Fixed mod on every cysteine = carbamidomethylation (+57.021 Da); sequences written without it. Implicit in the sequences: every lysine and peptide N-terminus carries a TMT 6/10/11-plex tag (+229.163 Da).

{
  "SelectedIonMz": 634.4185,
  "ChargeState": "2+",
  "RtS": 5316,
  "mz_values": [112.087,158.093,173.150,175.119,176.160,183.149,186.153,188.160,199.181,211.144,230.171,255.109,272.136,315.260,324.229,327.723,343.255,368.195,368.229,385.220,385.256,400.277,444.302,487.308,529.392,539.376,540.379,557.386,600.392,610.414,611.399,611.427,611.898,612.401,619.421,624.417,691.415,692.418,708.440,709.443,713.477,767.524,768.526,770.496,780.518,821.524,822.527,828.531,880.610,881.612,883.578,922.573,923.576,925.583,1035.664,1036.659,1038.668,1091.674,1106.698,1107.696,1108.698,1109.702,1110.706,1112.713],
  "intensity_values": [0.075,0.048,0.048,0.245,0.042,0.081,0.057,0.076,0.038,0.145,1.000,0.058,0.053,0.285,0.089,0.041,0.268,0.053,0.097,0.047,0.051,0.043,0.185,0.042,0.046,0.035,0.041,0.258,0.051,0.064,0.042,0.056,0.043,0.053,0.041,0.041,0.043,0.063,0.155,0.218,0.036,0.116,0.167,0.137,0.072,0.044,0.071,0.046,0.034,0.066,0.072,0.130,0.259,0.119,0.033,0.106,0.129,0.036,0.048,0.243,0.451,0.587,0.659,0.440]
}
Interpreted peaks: y1 = 175.119 | y3 = 385.256 | y9 = 925.583 | b1 = 343.255 | b2 = 400.277 | b3 = 487.308 | b4 = 600.392 | b5 = 713.477 | b6 = 770.496 | b7 = 883.578 | y1-NH3 = 158.093 | y3-NH3 = 368.229 | a1 = 315.260 | imm R-NH3 = 112.087 | whole tag = 230.171
Candidates, best first:
  IGSILGIPLR (prob. 99%)
Elemental formula: C56[13C]4H107N14[15N]O14
Calculated monoisotopic mass: 1266.8226 Da
Explained intensity: 30%
Bond coverage: 8 of 9
Taxon: Synechococcus elongatus
Neutral mass: 1266.822 Da
Residues whose order the peaks leave open: P8-L9

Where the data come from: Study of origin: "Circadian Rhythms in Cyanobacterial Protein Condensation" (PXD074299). Sample: Synechococcus elongatus PCC 7942 = FACHB-805. Sample details: strain: PCC 7942; time: dusk; extract: soluble supernatant fraction. Proteolysis: trypsin. These are HCD spectra acquired on Orbitrap Fusion Lumos.